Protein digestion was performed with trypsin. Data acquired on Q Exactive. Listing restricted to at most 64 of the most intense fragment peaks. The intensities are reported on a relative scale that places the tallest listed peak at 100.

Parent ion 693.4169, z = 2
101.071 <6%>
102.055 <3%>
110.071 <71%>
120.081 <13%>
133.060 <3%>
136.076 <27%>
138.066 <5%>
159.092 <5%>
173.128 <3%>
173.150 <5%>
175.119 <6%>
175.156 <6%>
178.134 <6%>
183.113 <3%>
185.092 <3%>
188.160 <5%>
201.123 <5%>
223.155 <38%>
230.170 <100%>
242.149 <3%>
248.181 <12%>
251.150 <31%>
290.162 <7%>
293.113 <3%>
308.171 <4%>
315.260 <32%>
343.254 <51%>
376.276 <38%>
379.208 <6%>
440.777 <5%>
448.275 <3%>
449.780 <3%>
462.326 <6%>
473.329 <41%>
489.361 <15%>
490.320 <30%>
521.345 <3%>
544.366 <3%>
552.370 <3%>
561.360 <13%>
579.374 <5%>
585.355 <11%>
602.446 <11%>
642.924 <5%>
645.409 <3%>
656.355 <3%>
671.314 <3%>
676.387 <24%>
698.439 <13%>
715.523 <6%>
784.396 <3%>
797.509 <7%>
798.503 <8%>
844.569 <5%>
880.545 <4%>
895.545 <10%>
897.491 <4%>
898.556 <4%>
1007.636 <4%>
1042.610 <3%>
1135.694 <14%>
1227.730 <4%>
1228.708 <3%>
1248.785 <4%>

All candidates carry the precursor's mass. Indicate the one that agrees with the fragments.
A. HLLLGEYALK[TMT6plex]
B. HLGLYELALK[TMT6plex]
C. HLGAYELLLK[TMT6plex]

C fits best. The matched b and y ions number 6 for A, 7 for B and 14 for C.

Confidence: 90%
Ion assignments: intact tag 230.170, H immonium 110.071, y1 376.276, a2 223.155, b2 251.150, Y immonium 136.076, y2 489.361, y8 1135.694, y3 602.446, b3-H2O 290.162, y4 715.523, b4 379.208, y5 844.569, b3 308.171, b8 897.491, y6 1007.636, y9 1248.785, int. LGA 242.149, b6 671.314, E immonium 102.055, b7 784.396